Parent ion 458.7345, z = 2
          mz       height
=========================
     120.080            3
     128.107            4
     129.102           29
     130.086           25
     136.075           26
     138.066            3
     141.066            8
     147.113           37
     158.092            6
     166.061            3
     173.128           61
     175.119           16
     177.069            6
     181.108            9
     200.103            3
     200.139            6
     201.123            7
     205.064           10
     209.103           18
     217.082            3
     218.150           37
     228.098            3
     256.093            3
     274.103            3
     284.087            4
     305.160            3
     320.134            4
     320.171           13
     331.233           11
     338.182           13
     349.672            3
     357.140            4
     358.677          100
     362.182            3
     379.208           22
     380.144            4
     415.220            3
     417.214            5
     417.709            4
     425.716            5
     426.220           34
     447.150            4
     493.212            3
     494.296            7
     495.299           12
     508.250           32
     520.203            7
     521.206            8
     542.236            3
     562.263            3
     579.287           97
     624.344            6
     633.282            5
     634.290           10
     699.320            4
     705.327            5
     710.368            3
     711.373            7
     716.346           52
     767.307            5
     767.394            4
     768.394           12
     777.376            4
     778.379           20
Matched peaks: 358.677 (y(6)^2+), 579.287 (y(5)), 173.128 (a(2)), 716.346 (y(6)), 508.250 (y(4)), 379.208 (y(3)), 209.103 (internal HA), 175.119 (y(1)), 320.171 (b(3)-H2O), 338.182 (b(3)), 181.108 (internal HA-CO), 201.123 (b(2)), 158.092 (y(1)-NH3), 699.320 (y(6)-NH3), 349.672 (y(6)-H2O^2+), 120.080 (immonium F), 415.220 (y(7)^2+), 362.182 (y(3)-NH3), 305.160 (y(2)-NH3), 562.263 (y(5)-NH3)
Candidates:
* SIHAEGFR [very high]
Mods: none | Chemical formula: C40H61N13O12 | Precursor error: -2.0 ppm | Matched intensity: 53% | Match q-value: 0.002 | Observed mass: 915.454 Da | Peptide ends: one end was not made by the enzyme

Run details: The sample was prepared from Marchantia polymorpha. The protease here was trypsin. Instrument: Orbitrap Exploris 480 (fragmentation by HCD).